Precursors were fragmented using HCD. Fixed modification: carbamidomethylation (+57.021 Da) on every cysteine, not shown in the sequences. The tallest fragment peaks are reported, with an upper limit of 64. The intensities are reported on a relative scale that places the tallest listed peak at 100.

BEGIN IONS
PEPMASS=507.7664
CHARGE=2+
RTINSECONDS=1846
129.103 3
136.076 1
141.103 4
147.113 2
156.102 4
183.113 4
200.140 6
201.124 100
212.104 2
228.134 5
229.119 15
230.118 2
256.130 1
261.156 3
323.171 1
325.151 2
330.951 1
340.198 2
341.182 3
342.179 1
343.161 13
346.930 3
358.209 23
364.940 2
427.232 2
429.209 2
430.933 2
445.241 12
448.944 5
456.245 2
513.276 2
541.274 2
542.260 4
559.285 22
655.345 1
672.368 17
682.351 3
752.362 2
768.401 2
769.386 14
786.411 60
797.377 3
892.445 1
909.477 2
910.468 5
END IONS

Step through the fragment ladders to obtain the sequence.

For the precursor at m/z 507.7664 in charge state 2+, the neutral mass is 1013.518 Da.

y series | from C-terminus | start H2O + H+ (19.018):
y1 147.113: +128.095 = K
y2 261.156: +114.043 = N
y3 358.209: +97.053 = P
y4 445.241: +87.032 = S
y5 559.285: +114.044 = N
y6 672.368: +113.083 = L/I
y7 786.411: +114.043 = N
Whole peptide (MH+) minus the last y ion: 228.11 = perhaps D + L/I, or E + V (order unknown)

The b ladder begins at 1.007 (a proton) and is read from the N-terminus:
b2 229.119: +228.112 = perhaps D + L/I, or E + V, or M + P (order unknown)
b3 343.161: +114.042 = N
b4 456.245: +113.084 = L/I

From these steps alone: [228.112]NLNSPNK. Leu and Ile weigh the same, so both are written L.

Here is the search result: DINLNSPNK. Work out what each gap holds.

DI accounts for the 228.112 gap (calc. 228.111).
Whole peptide: calculated 1013.514 Da, measured 1013.518.

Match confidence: 0.99
Identified fragments: 129.103 -> y1-18, 147.113 -> y1, 200.140 -> internal IN-28, 201.124 -> a2, 212.104 -> internal PN, 228.134 -> internal IN, 229.119 -> b2, 261.156 -> y2, 325.151 -> b3-18, 340.198 -> y3-18, 341.182 -> y3-17, 342.179 -> internal NLN, 343.161 -> b3, 358.209 -> y3, 427.232 -> y4-18, 429.209 -> internal NLNS, 445.241 -> y4, 456.245 -> b4, 541.274 -> y5-18, 542.260 -> y5-17, 559.285 -> y5, 655.345 -> y6-17, 672.368 -> y6, 768.401 -> y7-18, 769.386 -> y7-17, 786.411 -> y7